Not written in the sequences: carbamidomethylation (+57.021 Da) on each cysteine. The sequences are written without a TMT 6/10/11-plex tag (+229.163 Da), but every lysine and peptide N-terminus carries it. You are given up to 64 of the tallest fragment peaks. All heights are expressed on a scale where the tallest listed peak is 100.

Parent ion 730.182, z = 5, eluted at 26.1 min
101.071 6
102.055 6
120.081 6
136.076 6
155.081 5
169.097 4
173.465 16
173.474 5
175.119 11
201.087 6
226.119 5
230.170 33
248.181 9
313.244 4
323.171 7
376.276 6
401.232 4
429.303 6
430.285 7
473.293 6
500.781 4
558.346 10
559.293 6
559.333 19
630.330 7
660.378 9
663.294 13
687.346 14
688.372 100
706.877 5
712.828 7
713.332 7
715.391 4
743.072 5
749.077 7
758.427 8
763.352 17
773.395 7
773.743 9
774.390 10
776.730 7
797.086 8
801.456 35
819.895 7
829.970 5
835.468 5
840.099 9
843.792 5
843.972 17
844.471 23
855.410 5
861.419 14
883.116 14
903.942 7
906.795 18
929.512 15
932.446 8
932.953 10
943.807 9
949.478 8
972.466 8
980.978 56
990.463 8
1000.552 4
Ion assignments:
y1+ +R: 175.12
y5+: 559.29
y6+ +A: 630.33
y7+ +G: 687.35
y8+ +S: 774.39
y9+ +S: 861.42
y14++: 663.29
y15++ +V: 712.83
y16++ +T: 763.35
y17++ +I: 819.90
y18++ +A: 855.41
y19++ +P: 903.94
y20++ +G: 932.45
y21++ +P: 980.98
y22+++ +K: 773.40
y23+++ +A: 797.09
y24+++ +E: 840.10
y25+++ +E: 883.12
y26+++ +A: 906.80
y27+++ +Q: 949.48
b2+ +SL: 430.29
b3+ +E: 559.33
b4+ +E: 688.37
b5+ +I: 801.46
b6+ +Q: 929.51
b7+ +A: 1000.55
b11++: 843.97
y21-NH3++: 972.47
b11-NH3++: 835.47
a4+: 660.38
internal PG: 155.08
internal PA: 169.10
internal AE: 201.09
internal GPA: 226.12
internal PGPA: 323.17
internal AK: 429.30
internal EAK: 558.35
Imm-Q: 101.07
Imm-E: 102.06
tag ion: 230.17
y15++ iso1: 713.33
b11++ iso1: 844.47
y20++ iso1: 932.95
Suggested sequence: SLEEIQAEEAKPGPAITVGQGAESSGAGQQAR + a sodium ion in place of a proton (+21.982 Da) (site open) - 0.90
Organism: Chaetomium thermophilum
Precursor neutral mass: 3645.874 Da

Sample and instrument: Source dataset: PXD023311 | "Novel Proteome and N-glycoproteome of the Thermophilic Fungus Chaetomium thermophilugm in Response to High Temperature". organism=Thermochaetoides thermophila. Sample details: strain: CGMCC 3.17990; material: mycelium; medium: CCM medium; time: 3 days growth; temperature: 30, 50 and 55 °C mixed in one TMT set; fraction: 3. Digested with trypsin. These are HCD spectra acquired on Q Exactive Plus.